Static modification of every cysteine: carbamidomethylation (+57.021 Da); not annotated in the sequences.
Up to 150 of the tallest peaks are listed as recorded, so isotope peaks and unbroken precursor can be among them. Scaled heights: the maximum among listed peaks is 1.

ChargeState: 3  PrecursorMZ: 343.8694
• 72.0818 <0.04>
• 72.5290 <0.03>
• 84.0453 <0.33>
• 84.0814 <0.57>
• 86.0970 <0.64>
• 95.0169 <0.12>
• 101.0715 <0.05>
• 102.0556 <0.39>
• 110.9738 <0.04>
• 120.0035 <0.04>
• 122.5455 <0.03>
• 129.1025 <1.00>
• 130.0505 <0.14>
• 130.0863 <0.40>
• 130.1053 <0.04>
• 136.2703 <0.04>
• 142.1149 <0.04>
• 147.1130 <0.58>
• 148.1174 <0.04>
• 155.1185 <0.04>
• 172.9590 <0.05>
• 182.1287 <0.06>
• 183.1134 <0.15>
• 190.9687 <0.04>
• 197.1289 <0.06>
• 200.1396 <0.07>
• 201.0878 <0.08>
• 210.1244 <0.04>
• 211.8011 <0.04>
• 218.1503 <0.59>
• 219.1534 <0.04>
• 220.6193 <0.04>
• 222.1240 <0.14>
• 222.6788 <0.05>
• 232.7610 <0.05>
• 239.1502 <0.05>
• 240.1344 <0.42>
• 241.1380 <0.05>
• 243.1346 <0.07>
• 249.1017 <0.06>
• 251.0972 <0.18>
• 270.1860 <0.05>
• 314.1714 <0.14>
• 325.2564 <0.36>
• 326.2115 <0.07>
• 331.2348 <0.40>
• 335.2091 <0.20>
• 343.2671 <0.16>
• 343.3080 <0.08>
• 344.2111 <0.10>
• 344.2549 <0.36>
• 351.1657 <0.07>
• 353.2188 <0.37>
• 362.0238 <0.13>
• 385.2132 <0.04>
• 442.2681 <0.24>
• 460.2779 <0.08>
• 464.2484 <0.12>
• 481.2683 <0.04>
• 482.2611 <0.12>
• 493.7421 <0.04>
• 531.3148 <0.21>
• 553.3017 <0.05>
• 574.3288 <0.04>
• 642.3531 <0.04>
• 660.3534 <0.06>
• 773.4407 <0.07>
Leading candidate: QKIEAELAK
Confidence: confident
Mods: none
Theoretical neutral mass: 1028.5866 Da
Cleavages seen: 7 of 8
Measured neutral mass: 1028.586 Da
Order not fixed by the main ion series: Q1-K2
Assignments: 129.1025 [y(1)-H2O], 86.0970 [Imm-L/I], 218.1503 [y(2)], 147.1130 [y(1)], 84.0814 [Imm-K-NH3], 240.1344 [b(2)-NH3], 130.0863 [y(1)-NH3], 331.2348 [y(3)], 102.0556 [Imm-E], 353.2188 [b(3)-NH3], 84.0453 [Imm-E-H2O], 442.2681 [y(4)-H2O], 531.3148 [y(5)], 314.1714 [int(IEA)], 482.2611 [b(4)-NH3], 460.2779 [y(4)], 201.0878 [int(EA)], 200.1396 [y(2)-H2O], 773.4407 [y(7)], 243.1346 [int(IE)], 660.3534 [y(6)], 239.1502 [b(2)-H2O], 241.1380 [b(2)-NH3 M+1], 553.3017 [b(5)-NH3], 101.0715 [a(1)], 130.1053 [y(1)-H2O M+1], 642.3531 [y(6)-H2O], 219.1534 [y(2) M+1], 148.1174 [y(1) M+1]

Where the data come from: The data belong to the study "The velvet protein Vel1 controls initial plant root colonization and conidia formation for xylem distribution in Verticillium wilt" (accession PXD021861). This one is from Verticillium dahliae JR2. Recorded for this sample: strain: JR2; material: mycelium; medium: potato dextrose medium; time: 72 h growth; extract: GFP-Trap affinity pull-down. Peptides were produced with trypsin as the protease. Data acquired on Q Exactive HF. Multiply charged fragments may be listed at their singly charged m/z, since the data were charge-deconvoluted.